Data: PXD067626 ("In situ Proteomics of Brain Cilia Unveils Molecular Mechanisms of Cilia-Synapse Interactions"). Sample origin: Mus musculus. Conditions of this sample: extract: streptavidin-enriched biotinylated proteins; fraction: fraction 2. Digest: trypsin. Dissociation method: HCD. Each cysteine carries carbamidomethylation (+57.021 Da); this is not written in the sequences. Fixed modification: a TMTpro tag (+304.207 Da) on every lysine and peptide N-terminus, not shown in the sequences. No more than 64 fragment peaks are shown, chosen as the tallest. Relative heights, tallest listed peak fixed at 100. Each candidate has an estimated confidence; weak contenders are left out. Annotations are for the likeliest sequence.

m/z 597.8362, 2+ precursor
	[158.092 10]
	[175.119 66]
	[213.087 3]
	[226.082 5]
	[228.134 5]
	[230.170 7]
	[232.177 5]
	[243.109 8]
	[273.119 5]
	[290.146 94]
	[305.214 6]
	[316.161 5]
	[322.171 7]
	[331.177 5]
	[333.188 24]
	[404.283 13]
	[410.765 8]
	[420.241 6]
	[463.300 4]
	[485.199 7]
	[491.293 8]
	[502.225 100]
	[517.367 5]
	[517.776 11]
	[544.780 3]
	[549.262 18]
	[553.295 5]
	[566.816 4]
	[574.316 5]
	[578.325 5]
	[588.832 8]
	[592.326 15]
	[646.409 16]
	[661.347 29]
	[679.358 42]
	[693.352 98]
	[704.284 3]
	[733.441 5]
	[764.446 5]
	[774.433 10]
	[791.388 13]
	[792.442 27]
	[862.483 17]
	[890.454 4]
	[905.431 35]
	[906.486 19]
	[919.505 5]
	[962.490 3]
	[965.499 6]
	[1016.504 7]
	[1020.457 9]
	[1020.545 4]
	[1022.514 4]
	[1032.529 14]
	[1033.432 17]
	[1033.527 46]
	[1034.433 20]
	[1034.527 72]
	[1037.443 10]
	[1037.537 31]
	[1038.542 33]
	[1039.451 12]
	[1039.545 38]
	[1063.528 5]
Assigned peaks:
175.119  y(1) +R
333.188  y(3) +GT
549.262  y(5) +SE
791.388  y(7) +LE
404.283  b(1) +V
517.367  b(2) +L
646.409  b(3) +E
733.441  b(4) +S
862.483  b(5) +E
919.505  b(6) +G
1020.545  b(7) +T
158.092  y(1)-17
316.161  y(3)-17
588.832  precursor-18^2
305.214  intact tag
Call: VLESEGTR (99%)
Modifications: only the fixed ones | Formula: C44[13C]7H88N12[15N]2O18 | Intensity explained: 19% | Bond coverage: 7 of 7 | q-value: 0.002 | Protein: Stomatin-like protein 2, mitochondrial (Stoml2, Q99JB2) | Location: 204-211 | Peptide ends: one end was not made by the enzyme | Stretches of unproven order: none